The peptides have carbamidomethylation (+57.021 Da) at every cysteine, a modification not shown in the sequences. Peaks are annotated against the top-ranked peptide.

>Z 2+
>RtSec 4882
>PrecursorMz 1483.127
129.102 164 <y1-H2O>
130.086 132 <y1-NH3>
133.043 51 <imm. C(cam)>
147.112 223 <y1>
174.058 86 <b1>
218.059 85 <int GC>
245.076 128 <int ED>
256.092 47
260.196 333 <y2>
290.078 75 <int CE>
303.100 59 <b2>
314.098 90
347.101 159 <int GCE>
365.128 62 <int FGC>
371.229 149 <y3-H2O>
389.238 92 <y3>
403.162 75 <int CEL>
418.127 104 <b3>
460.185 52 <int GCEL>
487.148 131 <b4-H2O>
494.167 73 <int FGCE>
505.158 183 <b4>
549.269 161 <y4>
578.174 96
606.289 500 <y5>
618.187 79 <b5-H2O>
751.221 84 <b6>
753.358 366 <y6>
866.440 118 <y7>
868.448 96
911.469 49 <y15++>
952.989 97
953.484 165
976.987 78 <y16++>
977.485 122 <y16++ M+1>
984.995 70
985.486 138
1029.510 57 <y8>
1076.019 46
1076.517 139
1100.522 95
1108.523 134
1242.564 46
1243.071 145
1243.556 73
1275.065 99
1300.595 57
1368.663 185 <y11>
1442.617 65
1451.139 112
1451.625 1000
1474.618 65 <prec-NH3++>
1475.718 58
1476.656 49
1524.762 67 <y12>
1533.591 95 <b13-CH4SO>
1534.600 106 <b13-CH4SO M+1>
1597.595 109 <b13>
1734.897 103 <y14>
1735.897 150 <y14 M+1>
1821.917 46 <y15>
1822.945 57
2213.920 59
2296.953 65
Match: (ac)-MEDSMDM(ox)DMSPLRPQNYLFGCELK
Confidence: 0.65
Other possibilities: (ac)-MEDSMDMDM(ox)SPLRPQNYLFGCELK - 0.35
Protein's organism: Mus musculus | Neutral mass: 2964.239 Da

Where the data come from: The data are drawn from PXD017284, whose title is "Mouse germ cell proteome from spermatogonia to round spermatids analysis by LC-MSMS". The material is from Mus musculus. The sample: material: male germ cells; fraction: fraction 3. Peptides were generated by digestion with trypsin. Note that the data were acquired on Q Exactive HF with HCD fragmentation.